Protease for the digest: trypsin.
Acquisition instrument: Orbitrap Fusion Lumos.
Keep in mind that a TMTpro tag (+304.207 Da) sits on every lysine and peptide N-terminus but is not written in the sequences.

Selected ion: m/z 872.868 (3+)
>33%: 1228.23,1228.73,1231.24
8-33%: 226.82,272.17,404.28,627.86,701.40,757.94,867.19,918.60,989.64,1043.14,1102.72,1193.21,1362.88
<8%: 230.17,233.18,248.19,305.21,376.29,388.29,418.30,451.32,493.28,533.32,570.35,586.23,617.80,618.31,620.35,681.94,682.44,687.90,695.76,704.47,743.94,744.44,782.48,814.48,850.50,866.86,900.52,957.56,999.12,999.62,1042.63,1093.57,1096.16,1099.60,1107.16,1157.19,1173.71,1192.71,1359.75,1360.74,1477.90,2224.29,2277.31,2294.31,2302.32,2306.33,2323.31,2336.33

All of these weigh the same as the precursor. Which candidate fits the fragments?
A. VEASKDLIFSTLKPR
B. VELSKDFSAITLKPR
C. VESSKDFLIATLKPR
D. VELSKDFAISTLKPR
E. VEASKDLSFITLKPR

C, namely VESSKDFLIATLKPR.

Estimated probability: 99%
Explained peaks: 272.17 [y2], 305.21 [cleaved tag], 376.29 [a1], 404.28 [b1], 533.32 [b2], 570.35 [b5++], 620.35 [b3], 627.86 [b6++], 681.94 [y9++], 701.40 [b7++], 704.47 [y3], 757.94 [b8++], 814.48 [b9++], 866.86 [precursor-H2O+++], 867.19 [precursor-NH3+++], 900.52 [b11++], 918.60 [y5], 989.64 [y6], 999.12 [y12++], 999.62 [y12++ isotope], 1042.63 [y13++], 1043.14 [y13++ isotope], 1102.72 [y7], 1107.16 [y14++], 1362.88 [y9], 1477.90 [y10]